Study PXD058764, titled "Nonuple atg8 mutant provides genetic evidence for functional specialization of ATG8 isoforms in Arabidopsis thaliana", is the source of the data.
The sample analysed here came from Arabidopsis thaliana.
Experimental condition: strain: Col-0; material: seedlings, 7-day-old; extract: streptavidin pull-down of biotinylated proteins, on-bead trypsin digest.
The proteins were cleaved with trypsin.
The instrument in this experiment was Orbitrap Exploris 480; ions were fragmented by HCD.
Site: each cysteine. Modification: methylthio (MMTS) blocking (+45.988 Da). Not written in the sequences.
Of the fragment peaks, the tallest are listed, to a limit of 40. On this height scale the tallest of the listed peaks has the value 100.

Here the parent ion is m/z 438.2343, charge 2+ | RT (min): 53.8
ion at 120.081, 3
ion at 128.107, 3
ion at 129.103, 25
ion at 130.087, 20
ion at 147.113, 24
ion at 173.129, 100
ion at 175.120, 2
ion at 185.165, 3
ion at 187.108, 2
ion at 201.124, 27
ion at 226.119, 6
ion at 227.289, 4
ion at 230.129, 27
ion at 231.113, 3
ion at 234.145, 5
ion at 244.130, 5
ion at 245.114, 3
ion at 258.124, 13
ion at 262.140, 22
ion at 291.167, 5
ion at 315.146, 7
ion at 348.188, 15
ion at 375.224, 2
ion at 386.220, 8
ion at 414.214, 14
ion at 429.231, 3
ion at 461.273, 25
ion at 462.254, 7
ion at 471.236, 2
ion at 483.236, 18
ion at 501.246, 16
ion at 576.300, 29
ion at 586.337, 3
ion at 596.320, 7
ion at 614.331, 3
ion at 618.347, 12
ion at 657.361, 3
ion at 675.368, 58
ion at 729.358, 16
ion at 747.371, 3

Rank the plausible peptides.
DAARSLDK (almost certain, 99%)

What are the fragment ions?
147.11 = y1+, 262.14 = y2+, 375.22 = y3+, 462.25 = y4+, 618.35 = y5+, 414.21 = b4+, 501.25 = b5+, 614.33 = b6+, 729.36 = b7+, 129.10 = y1-H2O+, 130.09 = y1-NH3+, 244.13 = y2-H2O+, 245.11 = y2-NH3+, 483.24 = b5-H2O+, 596.32 = b6-H2O+, 586.34 = a6+, 429.23 = p-H2O++

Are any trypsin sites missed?
The number of missed sites is 1: after R4.